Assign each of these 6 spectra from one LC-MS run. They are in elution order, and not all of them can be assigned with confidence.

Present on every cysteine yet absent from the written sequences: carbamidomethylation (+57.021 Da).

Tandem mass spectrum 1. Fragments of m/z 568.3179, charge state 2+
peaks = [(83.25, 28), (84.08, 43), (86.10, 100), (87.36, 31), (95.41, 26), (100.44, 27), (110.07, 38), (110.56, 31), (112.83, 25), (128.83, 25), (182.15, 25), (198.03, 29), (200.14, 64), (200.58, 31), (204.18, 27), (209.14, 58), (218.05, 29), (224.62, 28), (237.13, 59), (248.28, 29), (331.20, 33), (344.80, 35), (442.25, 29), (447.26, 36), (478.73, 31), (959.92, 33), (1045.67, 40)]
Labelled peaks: none made
Call: not identified

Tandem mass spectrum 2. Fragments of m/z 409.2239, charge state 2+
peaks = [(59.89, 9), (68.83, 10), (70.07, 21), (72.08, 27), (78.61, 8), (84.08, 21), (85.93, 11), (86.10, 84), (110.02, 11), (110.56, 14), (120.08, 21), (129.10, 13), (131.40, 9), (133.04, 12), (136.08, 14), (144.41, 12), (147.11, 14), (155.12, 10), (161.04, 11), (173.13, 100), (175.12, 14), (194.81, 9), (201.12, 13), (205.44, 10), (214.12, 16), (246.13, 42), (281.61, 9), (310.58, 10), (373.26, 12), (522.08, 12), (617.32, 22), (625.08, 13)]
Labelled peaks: none made
Call: none found

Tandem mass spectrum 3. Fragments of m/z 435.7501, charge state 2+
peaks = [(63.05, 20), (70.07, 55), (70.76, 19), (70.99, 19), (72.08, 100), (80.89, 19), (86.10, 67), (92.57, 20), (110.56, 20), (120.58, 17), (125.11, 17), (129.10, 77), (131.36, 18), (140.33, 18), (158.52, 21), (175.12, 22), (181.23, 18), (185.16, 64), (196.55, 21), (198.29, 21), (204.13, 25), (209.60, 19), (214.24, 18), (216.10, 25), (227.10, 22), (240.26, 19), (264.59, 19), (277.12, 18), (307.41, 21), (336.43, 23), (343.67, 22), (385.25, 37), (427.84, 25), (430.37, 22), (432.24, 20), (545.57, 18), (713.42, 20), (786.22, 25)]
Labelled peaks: none made
Call: no peptide assigned

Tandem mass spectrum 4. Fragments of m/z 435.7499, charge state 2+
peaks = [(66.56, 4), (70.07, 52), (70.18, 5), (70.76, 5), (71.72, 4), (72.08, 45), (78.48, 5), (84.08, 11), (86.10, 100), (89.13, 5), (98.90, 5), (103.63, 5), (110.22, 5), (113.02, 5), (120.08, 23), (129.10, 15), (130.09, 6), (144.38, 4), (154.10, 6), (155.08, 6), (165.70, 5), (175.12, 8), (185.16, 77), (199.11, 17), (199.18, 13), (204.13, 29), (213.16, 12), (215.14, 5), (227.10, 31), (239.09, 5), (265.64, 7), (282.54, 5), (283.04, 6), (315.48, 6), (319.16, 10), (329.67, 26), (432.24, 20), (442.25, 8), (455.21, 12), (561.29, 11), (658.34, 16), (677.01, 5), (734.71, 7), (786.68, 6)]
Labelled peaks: none made
Call: no reliable match

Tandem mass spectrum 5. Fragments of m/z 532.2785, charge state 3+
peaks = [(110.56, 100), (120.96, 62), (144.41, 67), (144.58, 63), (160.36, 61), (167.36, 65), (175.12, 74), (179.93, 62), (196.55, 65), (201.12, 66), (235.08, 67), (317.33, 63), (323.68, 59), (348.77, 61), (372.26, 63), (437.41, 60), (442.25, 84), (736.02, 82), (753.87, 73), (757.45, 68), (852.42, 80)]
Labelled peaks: none made
Call: not identified

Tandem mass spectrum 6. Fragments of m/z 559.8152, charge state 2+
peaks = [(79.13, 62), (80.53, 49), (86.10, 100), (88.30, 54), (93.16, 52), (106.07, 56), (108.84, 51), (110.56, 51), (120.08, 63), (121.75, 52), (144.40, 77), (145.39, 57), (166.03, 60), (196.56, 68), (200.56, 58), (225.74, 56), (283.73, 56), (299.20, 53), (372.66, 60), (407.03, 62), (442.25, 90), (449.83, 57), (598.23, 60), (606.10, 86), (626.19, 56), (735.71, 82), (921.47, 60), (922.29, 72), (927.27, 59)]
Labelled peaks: none made
Call: no peptide assigned

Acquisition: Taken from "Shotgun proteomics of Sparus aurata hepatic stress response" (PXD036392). The sample comes from Sparus aurata. The sample: material: liver; trial: net handling; time: 45 days. Proteins were subjected to digestion with trypsin. Instrument of acquisition: Q Exactive.